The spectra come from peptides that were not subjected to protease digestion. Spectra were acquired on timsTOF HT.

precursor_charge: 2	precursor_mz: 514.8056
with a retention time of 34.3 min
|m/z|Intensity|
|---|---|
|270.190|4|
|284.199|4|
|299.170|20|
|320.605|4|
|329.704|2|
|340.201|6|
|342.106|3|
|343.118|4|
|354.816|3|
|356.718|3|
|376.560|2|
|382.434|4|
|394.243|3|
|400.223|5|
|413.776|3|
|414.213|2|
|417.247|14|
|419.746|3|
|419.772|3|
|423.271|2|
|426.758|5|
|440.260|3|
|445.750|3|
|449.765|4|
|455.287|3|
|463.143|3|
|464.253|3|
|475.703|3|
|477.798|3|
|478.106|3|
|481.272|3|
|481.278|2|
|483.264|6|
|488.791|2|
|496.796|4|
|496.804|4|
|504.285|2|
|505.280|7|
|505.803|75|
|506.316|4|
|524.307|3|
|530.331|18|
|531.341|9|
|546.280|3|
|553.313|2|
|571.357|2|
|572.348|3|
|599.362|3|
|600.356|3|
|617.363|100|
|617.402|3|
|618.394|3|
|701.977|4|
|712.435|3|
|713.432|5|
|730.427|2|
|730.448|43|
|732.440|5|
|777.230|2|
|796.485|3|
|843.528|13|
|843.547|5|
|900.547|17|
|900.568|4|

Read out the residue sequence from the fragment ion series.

The 2+ precursor at m/z 514.8056 corresponds to a neutral mass of 1027.597 Da.

For the y series, read from the C-terminus and start from water plus a proton (19.018):
y? 417.247: +398.229 = a stretch of undetermined residues
y? 530.331: +113.084 = L/I
y? 617.363: +87.032 = S
y? 730.448: +113.085 = L/I
y? 843.528: +113.080 = L/I
y? 900.547: +57.019 = G
Whole peptide (MH+) minus the last y ion: 128.06 = Q

These singly charged ions give only part of the sequence: QGLLSL[398.229 Da]. L = Leu or Ile.

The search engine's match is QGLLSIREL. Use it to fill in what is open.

Gap 398.229 -> REL (398.228)
Calculated mass 1027.603 Da; observed 1027.597 Da.

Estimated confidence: 99%
Fragment matches: 417.247 [y3 +REL]; 530.331 [y4 +I]; 617.363 [y5 +S]; 730.448 [y6 +L]; 843.528 [y7 +L]; 900.547 [y8 +G]; 299.170 [b3 +QGL]; 400.223 [y3-NH3]; 712.435 [y6-H2O]; 356.718 [y6-H2O++]; 394.243 [b4-H2O]; 481.278 [b5-H2O]; 440.260 [b8-H2O++]; 505.803 [parent-H2O++]; 284.199 [GLL internal]